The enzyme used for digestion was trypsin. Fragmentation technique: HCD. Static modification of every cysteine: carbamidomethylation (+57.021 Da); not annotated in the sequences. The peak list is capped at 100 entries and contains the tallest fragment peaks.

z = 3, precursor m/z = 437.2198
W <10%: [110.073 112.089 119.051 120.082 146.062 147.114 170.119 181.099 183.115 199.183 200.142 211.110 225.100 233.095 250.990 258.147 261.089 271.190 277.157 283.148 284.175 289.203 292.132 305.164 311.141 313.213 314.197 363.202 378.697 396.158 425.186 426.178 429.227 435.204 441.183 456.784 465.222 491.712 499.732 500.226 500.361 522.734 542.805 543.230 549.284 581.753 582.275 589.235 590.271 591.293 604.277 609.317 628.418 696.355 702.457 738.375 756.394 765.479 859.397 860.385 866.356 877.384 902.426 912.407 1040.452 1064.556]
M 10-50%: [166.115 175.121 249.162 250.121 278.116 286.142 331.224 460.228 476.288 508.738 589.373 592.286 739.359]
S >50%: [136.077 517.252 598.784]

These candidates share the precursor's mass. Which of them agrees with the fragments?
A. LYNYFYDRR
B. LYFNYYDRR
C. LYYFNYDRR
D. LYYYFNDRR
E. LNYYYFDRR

Best fit: A
A count of matched b and y ions gives 10 for A, 8 for B, 8 for C, 6 for D and 6 for E.

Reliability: 99%
Peak annotations:
517.252 y7++
598.784 y8++
136.077 immonium Y
249.162 a2+
331.224 y2+
175.121 y1+
250.121 int(YN-CO)
278.116 int(YN)
460.228 y6++
166.115 y2++
508.738 y7-NH3++
739.359 y5-NH3+
592.286 y4-NH3+
590.271 y8-NH3++
313.213 y2-H2O+
120.082 immonium F
378.697 y5++
902.426 y6-NH3+
441.183 int(YNY)
425.186 int(NYF)
283.148 int(YF-CO)
363.202 a3+
429.227 y3-NH3+
314.197 y2-NH3+
311.141 int(YF)
277.157 b2+
112.089 immonium R-NH3
609.317 y4+
738.375 y5-H2O+
435.204 int(YDR)
589.235 int(YFYD)
305.164 y4++
582.275 int(FYDR)